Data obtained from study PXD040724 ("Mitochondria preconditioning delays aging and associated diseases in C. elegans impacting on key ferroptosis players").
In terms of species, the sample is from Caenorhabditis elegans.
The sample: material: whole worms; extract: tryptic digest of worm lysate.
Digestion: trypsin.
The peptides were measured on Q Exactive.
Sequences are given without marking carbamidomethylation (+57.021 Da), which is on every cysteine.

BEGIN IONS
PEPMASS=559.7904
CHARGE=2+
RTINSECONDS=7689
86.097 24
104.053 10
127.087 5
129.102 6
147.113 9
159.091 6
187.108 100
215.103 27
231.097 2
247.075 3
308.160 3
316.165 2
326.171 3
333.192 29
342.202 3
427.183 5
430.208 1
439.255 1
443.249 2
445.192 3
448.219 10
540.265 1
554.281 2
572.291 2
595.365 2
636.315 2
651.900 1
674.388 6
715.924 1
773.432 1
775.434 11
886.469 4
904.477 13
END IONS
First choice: DVETILDWK (99%)
PTMs: none
Elemental formula: C51H79N11O17
Error: +0.6 ppm
Explained intensity: 88%
Taxon: Caenorhabditis elegans
Precursor neutral mass: 1117.566 Da
Fragment annotation:
a2	187.11
y2	333.19
b2	215.10
imm(L/I)	86.10
y7	904.48
y6	775.43
y3	448.22
y1	147.11
y1-H2O	129.10
y5	674.39
imm(W)	159.09
b4-H2O	427.18
y7-H2O	886.47
b4	445.19
int. ILD	342.20
y2-NH3	316.17
int. ET	231.10
int. VETI	443.25
y3-H2O	430.21
b5-H2O	540.27